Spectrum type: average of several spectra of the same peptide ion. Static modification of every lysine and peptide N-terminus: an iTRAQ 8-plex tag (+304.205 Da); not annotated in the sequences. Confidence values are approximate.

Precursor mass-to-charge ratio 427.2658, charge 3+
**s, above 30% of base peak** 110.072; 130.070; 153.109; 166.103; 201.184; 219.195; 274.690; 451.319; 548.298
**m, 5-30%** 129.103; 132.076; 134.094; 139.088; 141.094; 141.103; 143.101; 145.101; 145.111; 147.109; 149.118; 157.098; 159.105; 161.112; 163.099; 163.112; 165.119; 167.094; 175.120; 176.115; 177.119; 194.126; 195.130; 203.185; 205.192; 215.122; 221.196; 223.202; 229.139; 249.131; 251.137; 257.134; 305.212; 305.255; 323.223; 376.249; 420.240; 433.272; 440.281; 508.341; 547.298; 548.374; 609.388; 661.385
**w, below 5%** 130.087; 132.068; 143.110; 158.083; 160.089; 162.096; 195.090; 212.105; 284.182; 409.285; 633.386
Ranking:
- AGDIAPK (confidence 99%)
Mods: only the fixed ones
Backbone bonds with an ion: 6 of 6
From protein: Peroxiredoxin Bcp (bcp, P0AE52)
Order not shown by the fragments: none
Fragment ions:
274.69 y2++
305.21 tag ion
376.25 b1+
433.27 b2+
451.32 y1+
548.30 b3+
548.37 y2+
633.39 a4+
661.39 b4+

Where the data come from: The specimen is from Escherichia coli. Peptides were fragmented with HCD.